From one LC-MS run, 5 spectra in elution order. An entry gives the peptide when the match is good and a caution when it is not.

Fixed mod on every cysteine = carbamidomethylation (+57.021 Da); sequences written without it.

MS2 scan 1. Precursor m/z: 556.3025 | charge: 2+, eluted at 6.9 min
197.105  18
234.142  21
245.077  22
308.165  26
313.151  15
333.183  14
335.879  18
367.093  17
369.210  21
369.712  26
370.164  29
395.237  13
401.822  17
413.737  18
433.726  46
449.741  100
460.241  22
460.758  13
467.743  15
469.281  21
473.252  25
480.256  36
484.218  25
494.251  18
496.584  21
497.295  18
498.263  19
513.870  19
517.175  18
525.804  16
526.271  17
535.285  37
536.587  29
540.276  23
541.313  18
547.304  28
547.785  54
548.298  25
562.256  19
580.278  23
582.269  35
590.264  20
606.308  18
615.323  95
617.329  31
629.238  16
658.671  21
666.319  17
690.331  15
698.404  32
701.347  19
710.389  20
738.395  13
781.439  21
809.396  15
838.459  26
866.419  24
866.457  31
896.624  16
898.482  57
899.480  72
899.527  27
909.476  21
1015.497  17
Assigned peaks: no ion series assigned
Match: unidentified

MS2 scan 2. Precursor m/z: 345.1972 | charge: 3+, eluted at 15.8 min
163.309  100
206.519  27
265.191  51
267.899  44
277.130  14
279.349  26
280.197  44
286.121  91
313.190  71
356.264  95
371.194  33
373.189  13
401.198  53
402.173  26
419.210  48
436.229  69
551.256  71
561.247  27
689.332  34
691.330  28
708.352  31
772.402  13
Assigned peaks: no ion series assigned
Match: unidentified

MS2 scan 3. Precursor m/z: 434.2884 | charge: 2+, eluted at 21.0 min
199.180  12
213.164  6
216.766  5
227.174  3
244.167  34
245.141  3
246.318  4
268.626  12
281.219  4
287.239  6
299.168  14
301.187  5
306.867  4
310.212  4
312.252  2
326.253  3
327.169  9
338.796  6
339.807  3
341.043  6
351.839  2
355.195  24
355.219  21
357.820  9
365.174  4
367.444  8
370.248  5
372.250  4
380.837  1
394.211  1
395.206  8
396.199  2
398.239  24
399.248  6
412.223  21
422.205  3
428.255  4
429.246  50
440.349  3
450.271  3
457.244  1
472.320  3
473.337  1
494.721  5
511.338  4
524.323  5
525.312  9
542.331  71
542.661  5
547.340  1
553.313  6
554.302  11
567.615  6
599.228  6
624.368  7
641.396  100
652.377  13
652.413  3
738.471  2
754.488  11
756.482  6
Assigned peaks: no ion series assigned
Match: unassigned

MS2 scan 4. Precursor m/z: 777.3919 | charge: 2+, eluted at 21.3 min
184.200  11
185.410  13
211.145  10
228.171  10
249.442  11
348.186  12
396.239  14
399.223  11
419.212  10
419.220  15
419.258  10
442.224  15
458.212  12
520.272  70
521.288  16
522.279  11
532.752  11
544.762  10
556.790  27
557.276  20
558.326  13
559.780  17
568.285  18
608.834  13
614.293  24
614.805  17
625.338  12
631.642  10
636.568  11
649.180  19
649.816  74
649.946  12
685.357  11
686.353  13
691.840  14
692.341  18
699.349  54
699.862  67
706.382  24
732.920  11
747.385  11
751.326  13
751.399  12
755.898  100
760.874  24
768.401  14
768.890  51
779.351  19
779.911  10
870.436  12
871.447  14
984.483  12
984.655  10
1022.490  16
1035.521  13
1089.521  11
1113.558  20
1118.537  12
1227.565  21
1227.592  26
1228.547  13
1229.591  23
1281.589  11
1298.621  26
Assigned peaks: no ion series assigned
Match: not identified

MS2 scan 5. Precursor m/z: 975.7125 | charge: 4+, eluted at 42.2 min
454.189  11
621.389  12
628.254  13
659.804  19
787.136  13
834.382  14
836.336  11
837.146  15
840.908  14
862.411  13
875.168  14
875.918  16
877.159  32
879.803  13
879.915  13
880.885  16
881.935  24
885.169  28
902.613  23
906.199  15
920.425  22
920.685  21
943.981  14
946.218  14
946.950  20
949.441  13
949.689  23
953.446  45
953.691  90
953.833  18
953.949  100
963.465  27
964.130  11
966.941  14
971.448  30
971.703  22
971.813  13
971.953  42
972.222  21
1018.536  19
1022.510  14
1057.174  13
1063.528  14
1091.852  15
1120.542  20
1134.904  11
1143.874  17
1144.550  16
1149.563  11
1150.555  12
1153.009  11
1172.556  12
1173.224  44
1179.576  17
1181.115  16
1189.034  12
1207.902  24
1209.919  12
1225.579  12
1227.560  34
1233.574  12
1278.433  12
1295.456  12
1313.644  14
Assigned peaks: no ion series assigned
Match: unknown

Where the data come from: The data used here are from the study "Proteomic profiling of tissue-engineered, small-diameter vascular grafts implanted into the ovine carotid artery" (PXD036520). The sample was obtained from Ovis aries. Proteomic profiling of biodegradable small-diameter tissue-engineered vascular grafts explanted from the sheep carotid artery after long-term implantation, to find molecular signatures of graft remodelling or failure. Grafts are compared with intact contralateral carotid arteries from the same animals. Digestion was done with trypsin. Measured on timsTOF Pro.